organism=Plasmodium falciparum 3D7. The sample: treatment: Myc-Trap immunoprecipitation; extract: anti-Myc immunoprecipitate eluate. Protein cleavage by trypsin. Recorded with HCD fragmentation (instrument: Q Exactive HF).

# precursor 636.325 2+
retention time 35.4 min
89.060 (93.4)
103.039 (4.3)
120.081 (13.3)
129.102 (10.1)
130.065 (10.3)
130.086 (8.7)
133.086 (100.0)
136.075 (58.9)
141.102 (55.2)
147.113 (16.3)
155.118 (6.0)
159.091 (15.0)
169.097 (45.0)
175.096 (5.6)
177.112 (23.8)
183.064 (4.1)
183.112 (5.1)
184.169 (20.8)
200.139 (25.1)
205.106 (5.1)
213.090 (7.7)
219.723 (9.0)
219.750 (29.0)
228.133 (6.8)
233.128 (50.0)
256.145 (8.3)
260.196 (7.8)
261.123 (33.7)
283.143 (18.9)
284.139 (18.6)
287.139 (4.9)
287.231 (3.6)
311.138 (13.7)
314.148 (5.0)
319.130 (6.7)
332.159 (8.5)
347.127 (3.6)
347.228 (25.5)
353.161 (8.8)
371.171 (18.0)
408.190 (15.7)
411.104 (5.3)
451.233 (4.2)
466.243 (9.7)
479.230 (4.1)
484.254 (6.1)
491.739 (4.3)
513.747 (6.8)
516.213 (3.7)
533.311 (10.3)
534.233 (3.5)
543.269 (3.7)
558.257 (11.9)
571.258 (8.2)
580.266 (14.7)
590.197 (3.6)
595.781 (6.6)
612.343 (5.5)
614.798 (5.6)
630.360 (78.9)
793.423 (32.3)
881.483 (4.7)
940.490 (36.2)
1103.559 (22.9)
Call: APYFYPWSLK
Confidence in the match: 0.99
Modifications: none | Formula: C66H86N12O14 | Calculated mass: 1270.6386 Da | Explained intensity: 59% | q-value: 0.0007 | From protein: Parasitophorous vacuolar protein 2 (PF3D7_1226900, Q8I5E9) | Residues: 399-408 | Organism: Plasmodium falciparum
Annotation: 147.113 -> y1 | 260.196 -> y2 | 347.228 -> y3 | 533.311 -> y4 | 630.360 -> y5 | 793.423 -> y6 | 940.490 -> y7 | 1103.559 -> y8 | 169.097 -> b2 | 332.159 -> b3 | 479.230 -> b4 | 129.102 -> y1-H2O | 130.086 -> y1-NH3 | 612.343 -> y5-H2O | 314.148 -> b3-H2O | 141.102 -> a2 | 451.233 -> a4 | 233.128 -> internal PY-CO | 256.145 -> internal PW-CO | 261.123 -> internal PY | 283.143 -> internal YF-CO | 284.139 -> internal PW | 311.138 -> internal YF | 353.161 -> internal PWS-H2O | 371.171 -> internal PWS | 408.190 -> internal PYF | 484.254 -> internal PWSL | 534.233 -> internal YPWS | 571.258 -> internal PYFY | 120.081 -> F immonium | 136.075 -> Y immonium | 159.091 -> W immonium